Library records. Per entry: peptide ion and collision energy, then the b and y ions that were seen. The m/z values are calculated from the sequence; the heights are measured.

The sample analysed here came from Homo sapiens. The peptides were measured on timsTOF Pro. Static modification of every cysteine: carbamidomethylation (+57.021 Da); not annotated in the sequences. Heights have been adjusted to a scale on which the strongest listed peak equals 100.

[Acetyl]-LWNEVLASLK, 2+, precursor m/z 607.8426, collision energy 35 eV
(260.1969 46.3) [y_2] | (342.1812 52.4) [b_2] | (347.2289 59.8) [y_3] | (418.2660 79.2) [y_4] | (456.2242 48.8) [b_3] | (531.3501 73.8) [y_5]
(585.2667 31.1) [b_4] | (630.4185 31.1) [y_6] | (684.3351 18.3) [b_5] | (759.4611 68.9) [y_7] | (868.4564 45.1) [b_7] | (873.5040 100.0) [y_8]
(1059.5834 25.0) [y_9]

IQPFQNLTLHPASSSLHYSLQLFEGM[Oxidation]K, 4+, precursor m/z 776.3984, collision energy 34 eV
(242.1499 77.5) [b_2] | (351.1697 100.0) [y_3] | (480.2122 46.1) [y_4] | (614.3297 59.6) [b_5] | (627.2807 65.2) [y_5] | (684.8345 59.6) [y_11++]
(740.3647 51.7) [y_6] | (741.3765 29.2) [y_12++] | (767.9042 86.5) [b_14++] | (784.8925 86.5) [y_13++] | (828.4085 62.9) [y_14++] | (868.4233 67.4) [y_7]
(871.9246 64.1) [y_15++] | (955.9695 59.6) [y_17++] | (981.5074 49.4) [y_8] | (1024.4989 50.6) [y_18++] | (1061.5394 23.6) [b_19++] | (1068.5394 52.8) [y_9]
(1081.0410 43.8) [y_19++] | (1131.5648 95.5) [y_20++] | (1231.6028 23.6) [y_10] | (1245.1283 54.0) [y_22++] | (1368.6616 28.1) [y_11]

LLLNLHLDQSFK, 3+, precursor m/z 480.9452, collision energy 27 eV
(381.2133 22.9) [y_3] | (437.7245 45.2) [y_7++] | (454.3024 56.7) [b_4] | (494.2665 34.4) [y_8++] | (509.2718 37.6) [y_4] | (551.2880 83.4) [y_9++]
(607.8300 69.4) [y_10++] | (624.2988 47.8) [y_5] | (664.3721 37.6) [y_11++] | (704.4454 43.9) [b_6] | (737.3828 100.0) [y_6] | (874.4418 47.8) [y_7]
(987.5258 39.5) [y_8] | (1101.5687 31.8) [y_9]

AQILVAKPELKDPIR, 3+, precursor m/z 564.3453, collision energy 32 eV
(200.1030 17.1) [b_2] | (313.1870 28.4) [b_3] | (371.2345 24.0) [y_6++] | (385.2558 100.0) [y_3] | (426.2711 5.9) [b_4] | (484.2822 42.5) [y_8++]
(500.2827 16.4) [y_4] | (532.3292 11.5) [b_10++] | (548.3297 13.8) [y_9++] | (583.8482 26.1) [y_10++] | (628.3777 16.4) [y_5] | (633.3824 28.6) [y_11++]
(689.9245 46.8) [y_12++] | (741.4617 7.7) [y_6] | (746.4665 17.4) [y_13++] | (810.4958 19.9) [y_14++] | (870.5043 8.4) [y_7] | (967.5571 43.7) [y_8]
(1095.6521 11.0) [y_9] | (1166.6892 8.4) [y_10]

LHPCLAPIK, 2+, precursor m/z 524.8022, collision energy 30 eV
(251.1503 29.7) [b_2] | (260.1969 17.1) [y_2] | (357.2496 26.2) [y_3] | (428.2867 13.2) [y_4] | (508.2337 14.4) [b_4] | (541.3708 14.7) [y_5]
(621.3177 19.4) [b_5] | (692.3549 12.4) [b_6] | (701.4015 20.3) [y_6] | (789.4076 3.2) [b_7] | (798.4542 100.0) [y_7] | (902.4917 9.4) [b_8]